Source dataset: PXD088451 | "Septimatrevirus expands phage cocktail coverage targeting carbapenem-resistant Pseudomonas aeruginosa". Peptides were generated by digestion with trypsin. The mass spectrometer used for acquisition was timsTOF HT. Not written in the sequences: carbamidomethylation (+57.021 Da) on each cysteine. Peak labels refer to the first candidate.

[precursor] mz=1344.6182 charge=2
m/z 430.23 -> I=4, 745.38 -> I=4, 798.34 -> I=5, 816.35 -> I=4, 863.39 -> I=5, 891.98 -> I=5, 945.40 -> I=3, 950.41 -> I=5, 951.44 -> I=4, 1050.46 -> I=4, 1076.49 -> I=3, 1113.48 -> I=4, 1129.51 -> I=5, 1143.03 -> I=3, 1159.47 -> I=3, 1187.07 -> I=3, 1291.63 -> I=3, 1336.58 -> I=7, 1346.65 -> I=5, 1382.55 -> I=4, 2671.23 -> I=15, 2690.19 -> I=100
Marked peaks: 430.23 y_4 | 863.39 y_8 | 950.41 y_9 | 1113.48 y_10 | 1187.07 y_23^2+ | 816.35 b_10 | 1076.49 b_12 | 1143.03 y_22-17^2+ | 798.34 b_10-18 | 945.40 b_11-18 | 1129.51 b_13-18
Shortlist:
1. NGSGAGGDSIFLANSVQYSDFNGPGEK (0.90)
Elemental formula: C115H170N32O43
Theoretical neutral mass: 2687.2100 Da
Explained intensity: 23%
Bond coverage: 7 of 26
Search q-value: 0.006